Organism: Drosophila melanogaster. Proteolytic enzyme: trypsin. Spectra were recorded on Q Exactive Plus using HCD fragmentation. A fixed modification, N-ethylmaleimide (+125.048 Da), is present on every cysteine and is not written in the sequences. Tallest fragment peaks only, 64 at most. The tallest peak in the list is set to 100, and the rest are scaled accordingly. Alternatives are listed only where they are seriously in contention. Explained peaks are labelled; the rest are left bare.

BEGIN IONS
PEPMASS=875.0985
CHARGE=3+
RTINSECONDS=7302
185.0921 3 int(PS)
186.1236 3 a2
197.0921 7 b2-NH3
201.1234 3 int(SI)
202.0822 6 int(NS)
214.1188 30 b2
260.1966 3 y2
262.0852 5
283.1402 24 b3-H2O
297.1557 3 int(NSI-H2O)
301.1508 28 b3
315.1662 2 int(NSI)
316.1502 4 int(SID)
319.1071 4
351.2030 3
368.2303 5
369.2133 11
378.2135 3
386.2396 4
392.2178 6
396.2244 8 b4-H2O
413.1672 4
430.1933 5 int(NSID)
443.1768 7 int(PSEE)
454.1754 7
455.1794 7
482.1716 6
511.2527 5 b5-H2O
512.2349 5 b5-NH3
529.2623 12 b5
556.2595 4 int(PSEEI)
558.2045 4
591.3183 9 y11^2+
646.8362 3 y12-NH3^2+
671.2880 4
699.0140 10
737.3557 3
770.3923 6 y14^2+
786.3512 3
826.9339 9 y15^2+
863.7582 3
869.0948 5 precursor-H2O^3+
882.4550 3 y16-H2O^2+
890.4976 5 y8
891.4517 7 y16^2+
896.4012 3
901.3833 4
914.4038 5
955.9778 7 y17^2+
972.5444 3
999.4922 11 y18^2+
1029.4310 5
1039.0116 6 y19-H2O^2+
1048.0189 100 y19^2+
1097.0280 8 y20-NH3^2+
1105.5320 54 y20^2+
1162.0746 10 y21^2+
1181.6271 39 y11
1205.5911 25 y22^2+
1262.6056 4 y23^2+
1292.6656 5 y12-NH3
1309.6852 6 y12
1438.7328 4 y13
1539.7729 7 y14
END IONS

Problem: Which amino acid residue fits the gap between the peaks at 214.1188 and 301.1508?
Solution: It works out to 87.0320, which fits serine (S) (residue mass 87.0320).

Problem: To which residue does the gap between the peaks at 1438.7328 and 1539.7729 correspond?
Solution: Observed 101.0401, residue mass 101.0477, matched to threonine (T).

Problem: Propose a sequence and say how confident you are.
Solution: VNSIDPSEEITEQPGHQQSSSLLK (confidence 99%)

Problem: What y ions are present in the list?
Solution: y2, y8, y11, y12, y13, y14, y15, y16, y17, y18, y19, y20, y21, y22 and y23.

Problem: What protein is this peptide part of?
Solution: GTPase activating protein and centrosome-associated, isoform B (GAPcenA, A8JNN5), residues 554 to 577.

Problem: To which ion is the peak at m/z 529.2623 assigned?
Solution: The peak at m/z 529.2623 comes from b5, that is, the first 5 residues (VNSID), charge 1+.